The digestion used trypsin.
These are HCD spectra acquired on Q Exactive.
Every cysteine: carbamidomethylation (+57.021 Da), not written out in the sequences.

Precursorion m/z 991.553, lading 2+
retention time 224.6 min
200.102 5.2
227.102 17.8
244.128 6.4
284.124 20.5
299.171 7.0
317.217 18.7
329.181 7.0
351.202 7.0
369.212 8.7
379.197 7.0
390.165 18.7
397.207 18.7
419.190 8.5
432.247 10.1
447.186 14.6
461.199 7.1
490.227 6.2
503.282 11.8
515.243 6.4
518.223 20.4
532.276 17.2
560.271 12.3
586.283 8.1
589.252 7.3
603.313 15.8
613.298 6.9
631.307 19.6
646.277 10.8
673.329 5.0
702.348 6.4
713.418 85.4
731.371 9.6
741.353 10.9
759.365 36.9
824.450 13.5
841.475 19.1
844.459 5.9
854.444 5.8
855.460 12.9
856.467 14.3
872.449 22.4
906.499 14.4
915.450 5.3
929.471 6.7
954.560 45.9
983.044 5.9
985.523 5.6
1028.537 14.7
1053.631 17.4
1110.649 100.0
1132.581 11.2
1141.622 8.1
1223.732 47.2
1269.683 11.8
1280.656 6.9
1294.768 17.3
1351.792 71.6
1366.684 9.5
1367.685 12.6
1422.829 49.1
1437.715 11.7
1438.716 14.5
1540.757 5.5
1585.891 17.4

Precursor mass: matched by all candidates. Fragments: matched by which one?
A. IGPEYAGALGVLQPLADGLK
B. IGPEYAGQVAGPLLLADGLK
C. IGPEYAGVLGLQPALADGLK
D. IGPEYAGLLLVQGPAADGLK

Best fit: A

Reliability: very high
Peaks accounted for:
m/z 317.217: y3
m/z 432.247: y4
m/z 503.282: y5
m/z 713.418: y7
m/z 841.475: y8
m/z 954.560: y9
m/z 1053.631: y10
m/z 1110.649: y11
m/z 1223.732: y12
m/z 1294.768: y13
m/z 1351.792: y14
m/z 1422.829: y15
m/z 1585.891: y16
m/z 906.499: y18²⁺
m/z 397.207: b4
m/z 560.271: b5
m/z 631.307: b6
m/z 759.365: b8
m/z 872.449: b9
m/z 929.471: b10
m/z 1028.537: b11
m/z 1141.622: b12
m/z 1269.683: b13
m/z 824.450: y8-NH3
m/z 379.197: b4-H2O
m/z 613.298: b6-H2O
m/z 741.353: b8-H2O
m/z 854.444: b9-H2O
m/z 369.212: a4
m/z 532.276: a5
m/z 603.313: a6
m/z 731.371: a8
m/z 844.459: a9
m/z 983.044: p-NH3²⁺
m/z 200.102: int AGA
m/z 227.102: int PE
m/z 284.124: int GPE
m/z 299.171: int GALG
m/z 390.165: int PEY
m/z 447.186: int GPEY
m/z 461.199: int PEYA
m/z 518.223: int PEYAG